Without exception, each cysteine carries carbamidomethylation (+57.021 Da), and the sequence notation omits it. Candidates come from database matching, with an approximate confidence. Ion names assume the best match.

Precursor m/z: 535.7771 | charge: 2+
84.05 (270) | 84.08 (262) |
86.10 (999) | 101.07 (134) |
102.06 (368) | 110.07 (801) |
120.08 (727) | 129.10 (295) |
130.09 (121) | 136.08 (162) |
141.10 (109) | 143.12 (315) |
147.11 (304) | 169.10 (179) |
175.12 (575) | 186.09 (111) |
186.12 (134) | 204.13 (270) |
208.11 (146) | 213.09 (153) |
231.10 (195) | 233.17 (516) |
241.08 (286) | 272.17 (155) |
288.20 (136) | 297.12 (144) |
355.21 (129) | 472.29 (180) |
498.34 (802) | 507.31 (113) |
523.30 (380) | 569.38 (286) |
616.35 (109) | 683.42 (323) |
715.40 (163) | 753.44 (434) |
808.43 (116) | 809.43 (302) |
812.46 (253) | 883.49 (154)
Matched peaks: 175.12 (y1 +R), 288.20 (y2 +L), 498.34 (y4 +PL), 569.38 (y5 +A), 683.42 (y6 +N), 812.46 (y7 +E), 241.08 (b2-18), 102.06 (a1), 231.10 (a2), 84.05 (imm E-18), 86.10 (imm L/I)
Leading candidate: EEENAPLLR (99%)
Precursor mass error: -0.7 ppm | Bond coverage: 6 of 8 | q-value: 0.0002 | From protein: Voltage-gated potassium channel Kch (kch, A0ABY3Z3V2) | Protein's organism: Streptomyces rimosus | Measured neutral mass: 1069.540 Da | Residues the ladder does not order: P6-L7

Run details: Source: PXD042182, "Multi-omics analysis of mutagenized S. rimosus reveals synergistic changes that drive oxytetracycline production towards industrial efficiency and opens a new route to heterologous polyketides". In terms of species, the sample is from Streptomyces rimosus subsp. rimosus. Sample details: material: cells. Digestion was done with trypsin. Instrument for these spectra: Q Exactive HF. Charge deconvolution was applied to those fragments whose charge was readable.